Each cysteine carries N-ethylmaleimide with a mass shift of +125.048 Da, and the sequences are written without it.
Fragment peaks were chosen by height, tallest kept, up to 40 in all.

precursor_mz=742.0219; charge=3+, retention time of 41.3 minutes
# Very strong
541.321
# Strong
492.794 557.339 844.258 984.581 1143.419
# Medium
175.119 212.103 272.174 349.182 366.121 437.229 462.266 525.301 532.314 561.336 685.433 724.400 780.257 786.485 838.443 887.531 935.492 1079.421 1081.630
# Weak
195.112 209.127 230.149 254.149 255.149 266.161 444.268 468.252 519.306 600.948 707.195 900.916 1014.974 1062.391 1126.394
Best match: WLHCM(ox)TDDPPTTKPLTAR
Conf.: 90%
Matched intensity: 72%
Residues whose order the peaks leave open: W1-H3, C4-D8, P14-A17
Explained peaks: y10++ 541.32, y5+ 557.34, y9++ 492.79, b8+ 1143.42, y9+ 984.58, b3+ 437.23, b8-CH4SO+ 1079.42, y8+ 887.53, y7+ 786.49, y10+ 1081.63, y10-H2O++ 532.31, y1+ 175.12, y6+ 685.43, HC internal 366.12, PPTTK internal 525.30, a2+ 272.17, y8++ 444.27, TK internal 230.15, PP internal 195.11

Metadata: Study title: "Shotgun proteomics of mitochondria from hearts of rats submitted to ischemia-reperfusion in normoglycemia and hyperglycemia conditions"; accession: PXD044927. Taxon: Rattus norvegicus. Sample conditions: material: cardiac mitochondria; treatment: ex vivo ischemia-reperfusion; medium: hyperglycemic Krebs-Henseleit buffer. The protein sample was treated with trypsin for digestion. The peptides were measured on Q Exactive HF.